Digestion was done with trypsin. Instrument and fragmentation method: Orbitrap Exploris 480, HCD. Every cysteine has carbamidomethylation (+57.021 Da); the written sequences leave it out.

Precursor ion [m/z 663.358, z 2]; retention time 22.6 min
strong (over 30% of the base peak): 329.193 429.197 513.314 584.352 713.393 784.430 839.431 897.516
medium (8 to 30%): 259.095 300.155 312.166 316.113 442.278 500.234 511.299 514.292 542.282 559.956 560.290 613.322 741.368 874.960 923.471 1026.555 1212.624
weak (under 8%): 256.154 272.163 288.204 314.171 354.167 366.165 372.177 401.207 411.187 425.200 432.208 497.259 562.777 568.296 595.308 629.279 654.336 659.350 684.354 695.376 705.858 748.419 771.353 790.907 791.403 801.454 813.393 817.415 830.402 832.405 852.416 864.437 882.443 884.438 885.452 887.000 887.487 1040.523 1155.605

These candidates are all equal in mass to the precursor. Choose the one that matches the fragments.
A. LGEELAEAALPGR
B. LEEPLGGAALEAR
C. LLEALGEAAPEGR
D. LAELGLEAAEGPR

(A)
Matching the b and y ions to the spectrum gives 16 for A, 2 for B, 1 for C and 3 for D.

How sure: 99%
Peak annotations:
329.193 → y3
442.278 → y4
513.314 → y5
584.352 → y6
713.393 → y7
784.430 → y8
897.516 → y9
1026.555 → y10
1155.605 → y11
1212.624 → y12
300.155 → b3
429.197 → b4
542.282 → b5
613.322 → b6
813.393 → b8
884.438 → b9
312.166 → y3-NH3
695.376 → y7-H2O
411.187 → b4-H2O
595.308 → b6-H2O
272.163 → a3
259.095 → internal-EE
314.171 → internal-ELA
316.113 → internal-GEE
354.167 → internal-EEL-H2O
372.177 → internal-EEL